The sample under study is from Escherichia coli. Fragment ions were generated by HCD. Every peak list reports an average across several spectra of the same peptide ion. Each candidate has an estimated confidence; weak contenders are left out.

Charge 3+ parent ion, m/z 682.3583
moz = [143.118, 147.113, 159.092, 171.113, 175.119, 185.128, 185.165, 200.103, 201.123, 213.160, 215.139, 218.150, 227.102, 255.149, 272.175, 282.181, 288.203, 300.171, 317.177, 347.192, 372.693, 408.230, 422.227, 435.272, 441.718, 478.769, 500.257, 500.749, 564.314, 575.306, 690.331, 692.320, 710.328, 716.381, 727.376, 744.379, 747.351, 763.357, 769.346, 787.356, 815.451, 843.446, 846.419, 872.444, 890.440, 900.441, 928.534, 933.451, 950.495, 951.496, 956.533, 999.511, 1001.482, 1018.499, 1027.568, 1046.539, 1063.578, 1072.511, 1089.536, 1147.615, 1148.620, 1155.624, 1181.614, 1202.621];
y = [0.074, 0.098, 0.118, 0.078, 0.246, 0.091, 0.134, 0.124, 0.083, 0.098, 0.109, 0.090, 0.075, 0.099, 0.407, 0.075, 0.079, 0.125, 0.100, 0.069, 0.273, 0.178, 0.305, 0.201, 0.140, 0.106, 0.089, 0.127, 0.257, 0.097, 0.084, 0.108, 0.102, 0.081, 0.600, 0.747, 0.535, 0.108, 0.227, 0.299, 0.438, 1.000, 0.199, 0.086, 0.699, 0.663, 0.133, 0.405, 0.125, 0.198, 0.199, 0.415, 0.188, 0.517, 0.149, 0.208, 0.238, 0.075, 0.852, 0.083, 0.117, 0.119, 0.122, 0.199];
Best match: FSRPAGQVIAQYYEFLR
Confidence: 99%
Mods: none
Formula: C96H141N25O25
Calculated monoisotopic mass: 2044.0530 Da
Peak labels:
| m/z | ion |
|---|---|
| 175.119 | y1 |
| 288.203 | y2 |
| 435.272 | y3 |
| 564.314 | y4 |
| 727.376 | y5 |
| 890.440 | y6 |
| 1018.499 | y7 |
| 1089.536 | y8 |
| 1202.621 | y9 |
| 744.379 | b7 |
| 372.693 | b7(2+) |
| 843.446 | b8 |
| 422.227 | b8(2+) |
| 956.533 | b9 |
| 478.769 | b9(2+) |
| 1027.568 | b10 |
| 1155.624 | b11 |
| 1001.482 | y7-NH3 |
| 500.749 | y7-H2O(2+) |
| 1072.511 | y8-NH3 |
| 716.381 | a7 |
| 815.451 | a8 |
| 928.534 | a9 |
| 185.128 | int IA |
| 185.165 | int VI-CO |
| 200.103 | int AQ |
| 213.160 | int VI |